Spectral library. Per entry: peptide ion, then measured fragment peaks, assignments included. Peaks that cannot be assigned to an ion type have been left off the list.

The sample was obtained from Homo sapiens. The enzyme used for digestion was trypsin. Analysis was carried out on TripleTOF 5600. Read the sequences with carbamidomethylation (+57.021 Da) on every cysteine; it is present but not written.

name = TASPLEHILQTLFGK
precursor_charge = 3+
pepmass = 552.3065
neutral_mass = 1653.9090
{101.069, 0.083} Q immonium, {145.094, 0.249} a2, {173.089, 0.208} b2
{204.132, 0.343} y2, {260.121, 0.125} b3, {267.108, 0.125} internal EH
{351.206, 0.249} y3, {427.216, 0.166} internal SPLE, {528.810, 0.208} y9++
{565.324, 0.291} y5, {693.399, 0.166} y6, {698.392, 0.336} y12++
{741.919, 1.000} y13++, {777.430, 0.166} y14++, {788.474, 0.083} y7-H2O
{806.466, 0.509} y7, {919.557, 0.167} y8, {1056.614, 0.374} y9
{1185.660, 0.230} y10, {1298.714, 0.083} y11
$$$$
Probability: 0.99